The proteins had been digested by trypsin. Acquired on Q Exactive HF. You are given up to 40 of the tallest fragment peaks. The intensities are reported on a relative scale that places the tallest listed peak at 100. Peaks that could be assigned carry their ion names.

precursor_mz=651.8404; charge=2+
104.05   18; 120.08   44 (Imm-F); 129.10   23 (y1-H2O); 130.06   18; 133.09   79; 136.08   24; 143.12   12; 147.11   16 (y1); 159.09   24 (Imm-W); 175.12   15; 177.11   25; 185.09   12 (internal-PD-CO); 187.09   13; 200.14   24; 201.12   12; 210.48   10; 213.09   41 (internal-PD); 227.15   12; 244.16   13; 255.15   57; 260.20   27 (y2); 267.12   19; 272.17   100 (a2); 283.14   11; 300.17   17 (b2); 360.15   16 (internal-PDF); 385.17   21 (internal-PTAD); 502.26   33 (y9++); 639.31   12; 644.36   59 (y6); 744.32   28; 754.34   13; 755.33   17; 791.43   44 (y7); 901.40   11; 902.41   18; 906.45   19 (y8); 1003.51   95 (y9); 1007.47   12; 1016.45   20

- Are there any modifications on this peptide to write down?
  Nope.

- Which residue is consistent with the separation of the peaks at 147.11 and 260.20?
  Gap 113.09: leucine or isoleucine (L/I), residue mass 113.08.

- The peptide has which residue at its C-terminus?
  That is lysine (K).

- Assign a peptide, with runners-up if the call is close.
  WLPDFPTADIK
How sure: almost certain

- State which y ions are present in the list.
  y1, y2, y6, y7, y8 and y9.

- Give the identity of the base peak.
  The peak at m/z 272.17 belongs to a2, i.e. the first 2 residues (WL), charge 1+, minus CO.

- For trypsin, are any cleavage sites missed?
  None.